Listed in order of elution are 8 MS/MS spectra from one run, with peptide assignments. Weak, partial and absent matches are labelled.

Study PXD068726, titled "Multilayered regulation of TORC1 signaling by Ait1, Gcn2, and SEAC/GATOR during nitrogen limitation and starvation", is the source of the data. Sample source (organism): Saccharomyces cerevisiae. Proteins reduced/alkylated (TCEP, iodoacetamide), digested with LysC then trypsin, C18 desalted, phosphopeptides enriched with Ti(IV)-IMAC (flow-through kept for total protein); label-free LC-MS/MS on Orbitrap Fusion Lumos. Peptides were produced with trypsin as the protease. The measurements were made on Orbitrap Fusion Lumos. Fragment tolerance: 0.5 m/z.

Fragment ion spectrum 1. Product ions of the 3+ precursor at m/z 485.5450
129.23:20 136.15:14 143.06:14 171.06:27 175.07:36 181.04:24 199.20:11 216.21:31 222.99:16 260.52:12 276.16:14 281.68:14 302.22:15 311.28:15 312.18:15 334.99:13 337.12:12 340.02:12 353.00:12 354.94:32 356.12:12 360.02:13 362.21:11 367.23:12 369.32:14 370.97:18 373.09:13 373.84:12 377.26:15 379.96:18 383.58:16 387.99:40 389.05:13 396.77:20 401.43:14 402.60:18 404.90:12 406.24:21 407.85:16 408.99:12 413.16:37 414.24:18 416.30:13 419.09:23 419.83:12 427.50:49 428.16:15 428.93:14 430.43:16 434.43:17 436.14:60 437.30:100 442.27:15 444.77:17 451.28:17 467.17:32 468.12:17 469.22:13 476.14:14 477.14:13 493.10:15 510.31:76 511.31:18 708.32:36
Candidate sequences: {"SQYGSGS[Phospho]PTPTHR": 0.90, "SQYGS[Phospho]GSPTPTHR": 0.10}
The fragments leave the site open.
Modifications: phosphorylation on S7
Chemical formula: C57H88N19O24P
Calculated mass: 1453.5987 Da
Error: +9.9 ppm
Species: Saccharomyces cerevisiae
Measured neutral mass: 1453.613 Da
Peak assignments, taking the likeliest candidate: Y immonium 136.15 | y(1) 175.07 | b(2) 216.21 | y(2) 312.18 | y(6)^2+ 354.94 | y(3) 413.16 | b(4)-NH3 419.09 | b(4) 436.14 | y(8)^2+ 467.17 | y(4) or y(9)^2+ 510.31 | y(6) 708.32

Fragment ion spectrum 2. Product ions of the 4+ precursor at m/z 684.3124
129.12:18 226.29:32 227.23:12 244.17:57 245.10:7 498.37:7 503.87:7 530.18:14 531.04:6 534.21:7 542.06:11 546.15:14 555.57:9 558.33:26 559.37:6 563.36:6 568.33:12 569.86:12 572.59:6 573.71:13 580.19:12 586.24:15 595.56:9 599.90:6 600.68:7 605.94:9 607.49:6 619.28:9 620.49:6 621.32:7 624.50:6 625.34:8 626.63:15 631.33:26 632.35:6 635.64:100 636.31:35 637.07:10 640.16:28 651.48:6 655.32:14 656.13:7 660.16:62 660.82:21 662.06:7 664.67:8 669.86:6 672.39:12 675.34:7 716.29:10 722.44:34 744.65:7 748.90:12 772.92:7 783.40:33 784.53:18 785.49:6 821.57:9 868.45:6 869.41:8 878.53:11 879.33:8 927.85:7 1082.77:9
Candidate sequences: {"SRENAPKPNTTS[Phospho]QSRVSSS[Phospho]QGMPK": 0.05, "SRENAPKPNTTS[Phospho]QSRVSS[Phospho]SQGMPK": 0.05, "SRENAPKPNT[Phospho]TSQSRVSSS[Phospho]QGMPK": 0.05, "SRENAPKPNT[Phospho]TSQSRVSS[Phospho]SQGMPK": 0.05}
The fragments leave the site open.
Measured neutral mass: 2733.220 Da
Peak assignments, taking the likeliest candidate: y(1)-H2O 129.12 | y(2) or b(2) 244.17 | b(5) 558.33 | b(5) isotope 559.37 | b(6) 655.32 | b(6) isotope 656.13 | precursor-H3PO4^4+ 660.16 | y(7)-H3PO4 716.29 | b(7) 783.40 | b(7) isotope 784.53 | y(16)^2+ 927.85

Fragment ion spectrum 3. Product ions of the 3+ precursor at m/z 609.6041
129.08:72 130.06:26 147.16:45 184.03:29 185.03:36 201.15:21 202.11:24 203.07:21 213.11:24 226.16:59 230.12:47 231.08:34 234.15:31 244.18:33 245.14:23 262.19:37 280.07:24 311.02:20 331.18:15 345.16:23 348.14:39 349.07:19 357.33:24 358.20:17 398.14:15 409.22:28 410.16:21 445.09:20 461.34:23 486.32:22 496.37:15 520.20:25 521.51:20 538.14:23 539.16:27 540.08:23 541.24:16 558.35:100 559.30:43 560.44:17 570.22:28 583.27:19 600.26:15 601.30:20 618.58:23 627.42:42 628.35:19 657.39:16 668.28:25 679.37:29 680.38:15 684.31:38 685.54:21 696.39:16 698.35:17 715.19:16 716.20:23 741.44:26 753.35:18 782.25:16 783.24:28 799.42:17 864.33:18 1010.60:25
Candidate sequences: {"NDDLDKEQGSS[Phospho]PLNSK": 0.60, "NDDLDKEQGS[Phospho]SPLNSK": 0.40}
The fragments leave the site open.
Species: Saccharomyces cerevisiae
Measured neutral mass: 1825.790 Da
Peak assignments, taking the likeliest candidate: y(1)-H2O 129.08 | y(1) 147.16 | a(2) 202.11 | b(2)-NH3 213.11 | b(2) 230.12 | y(2) 234.15 | y(3)-NH3 331.18 | b(3) 345.16 | y(3) 348.14 | y(4) 461.34 | y(5) 558.35 | y(5) isotope 559.30 | y(14)^2+ 799.42

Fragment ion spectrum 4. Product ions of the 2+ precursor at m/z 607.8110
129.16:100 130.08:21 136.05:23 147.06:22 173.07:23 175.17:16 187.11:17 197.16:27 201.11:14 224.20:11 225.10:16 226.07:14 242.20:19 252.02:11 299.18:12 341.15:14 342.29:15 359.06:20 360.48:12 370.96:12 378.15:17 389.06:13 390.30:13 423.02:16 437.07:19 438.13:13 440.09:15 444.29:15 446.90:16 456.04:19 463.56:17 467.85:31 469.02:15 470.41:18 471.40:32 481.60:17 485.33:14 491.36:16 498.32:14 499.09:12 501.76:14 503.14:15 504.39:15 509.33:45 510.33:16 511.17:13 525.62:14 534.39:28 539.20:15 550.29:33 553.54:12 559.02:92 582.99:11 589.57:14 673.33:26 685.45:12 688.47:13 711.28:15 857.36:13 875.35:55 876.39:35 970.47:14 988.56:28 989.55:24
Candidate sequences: {"KLSDLS[Phospho]LSGSK": 0.70, "KLSDLSLSGS[Phospho]K": 0.15, "KLSDLSLS[Phospho]GSK": 0.05}
The fragments leave the site open.
Species: Saccharomyces cerevisiae
Measured neutral mass: 1213.607 Da
Peak assignments, taking the likeliest candidate: y(1)-H2O 129.16 | y(1) 147.06 | b(2)-H2O 224.20 | b(2)-NH3 225.10 | b(2) 242.20 | y(4) 378.15 | b(4) 444.29 | y(5) or b(9)^2+ 491.36 | b(5)-H2O 539.20 | precursor-H3PO4^2+ 559.02 | y(7)-H3PO4 673.33 | y(9)-H3PO4 875.35 | y(9)-H3PO4 isotope 876.39 | b(10)-H3PO4 970.47 | y(10)-H3PO4 988.56

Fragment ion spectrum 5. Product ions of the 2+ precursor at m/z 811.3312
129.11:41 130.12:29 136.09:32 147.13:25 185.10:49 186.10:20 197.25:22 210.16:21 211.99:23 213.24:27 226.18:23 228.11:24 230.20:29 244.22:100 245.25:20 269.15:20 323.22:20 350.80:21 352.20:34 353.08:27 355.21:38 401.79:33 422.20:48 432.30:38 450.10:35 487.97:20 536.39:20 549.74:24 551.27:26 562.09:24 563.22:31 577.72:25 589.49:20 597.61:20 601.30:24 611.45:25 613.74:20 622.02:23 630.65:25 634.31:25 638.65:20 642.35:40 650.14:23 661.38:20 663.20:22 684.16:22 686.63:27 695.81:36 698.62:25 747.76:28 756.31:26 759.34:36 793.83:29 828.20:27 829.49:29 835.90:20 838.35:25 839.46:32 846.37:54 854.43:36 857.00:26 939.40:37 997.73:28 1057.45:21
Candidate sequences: {"QTAS[Phospho]PLSSST[Phospho]EEPK": 0.55, "QTAS[Phospho]PLSSS[Phospho]TEEPK": 0.25, "QTAS[Phospho]PLSS[Phospho]STEEPK": 0.15}
The fragments leave the site open.
Species: Saccharomyces cerevisiae
Measured neutral mass: 1620.648 Da
Peak assignments, taking the likeliest candidate: y(1)-H2O 129.11 | y(1) 147.13 | b(2)-NH3 213.24 | y(2)-H2O 226.18 | b(2) 230.20 | y(2) 244.22 | b(4)-H2O 450.10 | b(6)-NH3 or y(11)^2+ 661.38 | y(7)-H3PO4 759.34 | y(8)-H3PO4 846.37 | b(9) 939.40 | y(9) 1057.45

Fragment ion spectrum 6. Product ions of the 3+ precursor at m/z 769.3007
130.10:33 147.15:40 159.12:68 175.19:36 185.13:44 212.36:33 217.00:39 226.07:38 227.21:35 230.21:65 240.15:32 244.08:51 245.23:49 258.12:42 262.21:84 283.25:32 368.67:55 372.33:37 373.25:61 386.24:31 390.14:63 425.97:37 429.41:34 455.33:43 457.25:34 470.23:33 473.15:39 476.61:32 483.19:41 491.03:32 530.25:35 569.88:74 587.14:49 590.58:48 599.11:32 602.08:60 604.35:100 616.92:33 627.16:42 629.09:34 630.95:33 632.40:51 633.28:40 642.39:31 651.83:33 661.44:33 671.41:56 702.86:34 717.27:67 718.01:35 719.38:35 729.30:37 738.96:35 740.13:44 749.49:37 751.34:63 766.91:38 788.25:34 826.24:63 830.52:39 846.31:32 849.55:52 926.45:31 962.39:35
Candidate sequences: {"DNVGNSS[Phospho]DTEDMDEIDVQDK": 0.40, "DNVGNS[Phospho]SDTEDMDEIDVQDK": 0.35, "DNVGNSSDT[Phospho]EDMDEIDVQDK": 0.20}
The fragments leave the site open.
Species: Saccharomyces cerevisiae
Measured neutral mass: 2304.880 Da
Peak assignments, taking the likeliest candidate: y(1) 147.15 | b(2) 230.21 | y(2) 262.21 | b(4) 386.24 | y(3) 390.14 | b(6) 587.14 | y(5) or y(10)^2+ 604.35 | y(6) 717.27 | y(12)^2+ 719.38 | y(7) 846.31

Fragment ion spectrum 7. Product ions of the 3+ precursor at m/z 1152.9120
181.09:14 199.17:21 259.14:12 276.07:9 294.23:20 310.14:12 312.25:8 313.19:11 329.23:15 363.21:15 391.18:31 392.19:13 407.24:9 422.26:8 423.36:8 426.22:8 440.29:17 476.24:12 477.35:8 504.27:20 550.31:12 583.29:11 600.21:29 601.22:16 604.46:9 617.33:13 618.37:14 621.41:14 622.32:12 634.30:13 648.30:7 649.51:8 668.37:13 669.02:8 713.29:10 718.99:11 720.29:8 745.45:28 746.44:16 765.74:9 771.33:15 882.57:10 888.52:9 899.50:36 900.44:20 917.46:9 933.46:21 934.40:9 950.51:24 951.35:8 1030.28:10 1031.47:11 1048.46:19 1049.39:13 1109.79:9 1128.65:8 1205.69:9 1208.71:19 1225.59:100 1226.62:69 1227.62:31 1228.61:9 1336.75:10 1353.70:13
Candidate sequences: {"SNGAPTNAS[Phospho]PAPPPVILQPTLQPNDQGNPLNTR": 0.85}
Modifications: phosphorylation on S9
Chemical formula: C145H235N44O52P
Calculated mass: 3455.6835 Da
Error: +8.9 ppm
Species: Saccharomyces cerevisiae
Measured neutral mass: 3455.714 Da
Peak assignments: b(3) 259.14 | y(2) 276.07 | b(4)-H2O 312.25 | b(4)-NH3 313.19 | y(5)-NH3 583.29 | y(5) 600.21 | b(8) 713.29 | y(7) 771.33 | y(8) 899.50 | y(8) isotope 900.44 | b(11)-H3PO4 950.51 | b(11)-H3PO4 isotope 951.35 | b(11)-NH3 1031.47 | b(11) 1048.46 | b(11) isotope 1049.39 | y(10) 1128.65 | y(11) 1225.59 | y(11) isotope 1226.62 | y(12) 1353.70

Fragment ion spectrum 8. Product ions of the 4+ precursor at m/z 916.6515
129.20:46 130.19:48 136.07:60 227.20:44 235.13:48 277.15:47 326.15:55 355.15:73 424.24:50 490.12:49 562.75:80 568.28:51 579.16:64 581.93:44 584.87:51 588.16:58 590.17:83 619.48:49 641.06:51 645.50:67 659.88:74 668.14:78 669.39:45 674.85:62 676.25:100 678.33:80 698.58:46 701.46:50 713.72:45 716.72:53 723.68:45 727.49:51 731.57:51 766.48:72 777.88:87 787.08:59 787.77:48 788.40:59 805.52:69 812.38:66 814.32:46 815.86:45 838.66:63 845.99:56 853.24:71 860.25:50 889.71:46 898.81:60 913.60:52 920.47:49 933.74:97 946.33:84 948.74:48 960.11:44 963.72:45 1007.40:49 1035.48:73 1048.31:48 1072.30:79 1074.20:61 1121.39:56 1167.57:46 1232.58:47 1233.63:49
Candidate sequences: {"YLEENDKDLLDFAGTNPLDGIDS[Phospho]QDEGEDAER": 0.85, "YLEENDKDLLDFAGT[Phospho]NPLDGIDSQDEGEDAER": 0.15}
The fragments leave the site open.
Modifications: phosphorylation on S23
Chemical formula: C150H228N39O66P
Calculated mass: 3662.5421 Da
Error: +9.5 ppm
Species: Saccharomyces cerevisiae
Measured neutral mass: 3662.577 Da
Peak assignments, taking the likeliest candidate: Y immonium 136.07 | b(2) 277.15 | y(4) 490.12 | y(5) 619.48 | b(11)^2+ 674.85 | y(6) 676.25 | y(7) 805.52 | b(14)^2+ 812.38 | y(16)^2+ 913.60 | y(8) 920.47 | b(8) 1007.40 | y(9) 1048.31 | b(21)^2+ or y(31)^3+ 1167.57 | b(10) 1233.63